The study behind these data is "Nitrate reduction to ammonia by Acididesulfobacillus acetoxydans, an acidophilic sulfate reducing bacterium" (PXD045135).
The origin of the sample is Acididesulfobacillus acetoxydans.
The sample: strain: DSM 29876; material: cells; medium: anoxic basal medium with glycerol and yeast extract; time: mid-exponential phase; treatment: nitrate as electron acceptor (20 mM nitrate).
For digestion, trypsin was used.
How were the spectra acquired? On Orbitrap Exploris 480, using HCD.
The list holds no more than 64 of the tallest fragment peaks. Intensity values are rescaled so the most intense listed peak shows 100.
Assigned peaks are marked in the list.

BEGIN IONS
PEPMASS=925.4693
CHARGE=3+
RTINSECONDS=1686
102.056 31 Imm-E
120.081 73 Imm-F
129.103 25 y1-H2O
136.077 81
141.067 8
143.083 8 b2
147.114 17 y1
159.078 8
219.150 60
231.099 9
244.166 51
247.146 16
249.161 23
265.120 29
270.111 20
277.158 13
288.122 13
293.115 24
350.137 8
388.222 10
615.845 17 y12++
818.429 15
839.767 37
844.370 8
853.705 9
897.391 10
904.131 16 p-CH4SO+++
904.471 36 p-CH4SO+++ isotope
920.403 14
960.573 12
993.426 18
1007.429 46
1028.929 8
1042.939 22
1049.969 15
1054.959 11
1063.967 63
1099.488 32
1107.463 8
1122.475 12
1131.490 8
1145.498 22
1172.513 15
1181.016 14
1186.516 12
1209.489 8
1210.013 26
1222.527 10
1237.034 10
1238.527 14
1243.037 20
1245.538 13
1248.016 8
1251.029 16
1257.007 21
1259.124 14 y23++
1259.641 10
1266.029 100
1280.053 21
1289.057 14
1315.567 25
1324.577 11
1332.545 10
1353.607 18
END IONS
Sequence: AADPFDLRIEGPM[Oxidation]DAGSKEGQLEALK, weak
Measured neutral mass: 2773.386 Da